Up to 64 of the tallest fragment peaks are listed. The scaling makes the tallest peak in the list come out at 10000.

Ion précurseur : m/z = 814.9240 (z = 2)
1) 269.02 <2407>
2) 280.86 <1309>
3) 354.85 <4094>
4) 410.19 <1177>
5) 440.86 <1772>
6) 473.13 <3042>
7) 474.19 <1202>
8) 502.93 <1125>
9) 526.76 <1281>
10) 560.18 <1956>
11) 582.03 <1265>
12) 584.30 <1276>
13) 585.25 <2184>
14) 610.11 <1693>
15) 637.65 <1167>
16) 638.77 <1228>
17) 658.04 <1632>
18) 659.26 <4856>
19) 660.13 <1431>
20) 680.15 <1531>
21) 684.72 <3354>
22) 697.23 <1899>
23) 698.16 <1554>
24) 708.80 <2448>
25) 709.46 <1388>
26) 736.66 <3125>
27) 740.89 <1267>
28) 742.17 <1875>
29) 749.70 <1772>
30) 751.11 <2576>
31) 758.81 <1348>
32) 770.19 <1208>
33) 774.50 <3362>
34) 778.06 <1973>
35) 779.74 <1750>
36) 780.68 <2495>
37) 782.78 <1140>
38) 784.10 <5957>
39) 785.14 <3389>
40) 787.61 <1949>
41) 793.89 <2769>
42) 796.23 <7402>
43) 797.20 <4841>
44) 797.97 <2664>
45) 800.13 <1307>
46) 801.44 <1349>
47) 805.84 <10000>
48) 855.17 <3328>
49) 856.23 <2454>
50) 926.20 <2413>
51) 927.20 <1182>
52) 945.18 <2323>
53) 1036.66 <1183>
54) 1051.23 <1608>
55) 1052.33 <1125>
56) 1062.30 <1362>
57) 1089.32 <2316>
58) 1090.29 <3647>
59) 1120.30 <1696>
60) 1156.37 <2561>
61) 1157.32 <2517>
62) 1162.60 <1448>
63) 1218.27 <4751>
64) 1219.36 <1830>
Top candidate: LVVVEYAASHSPNSR - 99%
Modified residues: none; Formula: C71H113N21O23; Monoisotopic mass: 1627.8318 Da; Precursor mass error: +1.0 ppm; Explained intensity: 36%; Cleavages seen: 10 of 14; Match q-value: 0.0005; Source protein: Thioredoxin domain-containing protein (KP509_35G049800, A0A8T2QH01); Species: Ceratopteris richardii; Observed mass: 1627.833 Da
Annotated peaks: 473.13 y4 | 474.19 y4 iso1 | 560.18 y5 | 659.26 y12²⁺ | 680.15 y6-NH3 | 697.23 y6 | 708.80 y13²⁺ | 784.10 y7 | 785.14 y7 iso1 | 805.84 prec-H2O²⁺ | 855.17 y8 | 926.20 y9 | 927.20 y9 iso1 | 1089.32 y10 | 1156.37 b11 | 1218.27 y11 | 1219.36 y11 iso1

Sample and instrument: Taxonomy: Ceratopteris richardii. Sample conditions: run type: fraction series; material: frond extract; extract: native extract, size exclusion chromatography. The proteins had been digested by trypsin. Data acquired on Orbitrap Fusion. The fragment scans are low resolution (about ±0.5 m/z).